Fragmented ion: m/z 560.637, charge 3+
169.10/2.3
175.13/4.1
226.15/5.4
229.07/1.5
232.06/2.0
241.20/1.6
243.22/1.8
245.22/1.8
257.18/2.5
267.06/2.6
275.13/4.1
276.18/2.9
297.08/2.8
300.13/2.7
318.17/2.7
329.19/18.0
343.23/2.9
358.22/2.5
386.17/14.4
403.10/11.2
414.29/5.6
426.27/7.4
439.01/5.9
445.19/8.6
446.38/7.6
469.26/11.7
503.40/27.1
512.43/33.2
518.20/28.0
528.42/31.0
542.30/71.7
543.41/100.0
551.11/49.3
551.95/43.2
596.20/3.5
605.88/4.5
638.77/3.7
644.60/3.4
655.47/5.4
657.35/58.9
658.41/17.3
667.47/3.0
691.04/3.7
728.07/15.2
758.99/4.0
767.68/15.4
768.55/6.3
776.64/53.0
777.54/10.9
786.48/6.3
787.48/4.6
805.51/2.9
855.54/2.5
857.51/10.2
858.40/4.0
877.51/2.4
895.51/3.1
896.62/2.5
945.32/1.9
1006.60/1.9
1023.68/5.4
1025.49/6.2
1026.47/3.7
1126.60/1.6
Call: KPAEKTPAAEPAAAAEK (0.99)
Modified residues: none
Molecular formula: C73H122N20O25
Calculated mass: 1678.8890 Da
Matched intensity: 54%
Residues whose order the peaks leave open: P7-A8, P11-A14, E16-K17
Annotated peaks:
542.30  y(6)-H2O
657.35  y(7)
776.64  y(16)++
512.43  b(10)++
518.20  y(16)+++
503.40  b(10)-H2O++
329.19  y(3)-H2O or y(7)++
658.41  y(7) isotope
767.68  b(16)++ or y(16)-H2O++
728.07  y(15)++
469.26  b(15)+++
857.51  y(9)
445.19  b(14)+++
426.27  b(4)
786.48  y(8)
1025.49  y(11)
1023.68  b(10)
226.15  b(2)
655.47  b(6)
858.40  y(9) isotope
1026.47  y(11) isotope
667.47  b(14)++
805.51  b(8)-H2O
297.08  b(3)
877.51  b(9)-NH3
1126.60  y(12)

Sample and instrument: Sample: Arabidopsis thaliana. The proteins had been digested by trypsin. Data were collected on LTQ Orbitrap Velos. MS2 resolution: low (0.5 m/z tolerance).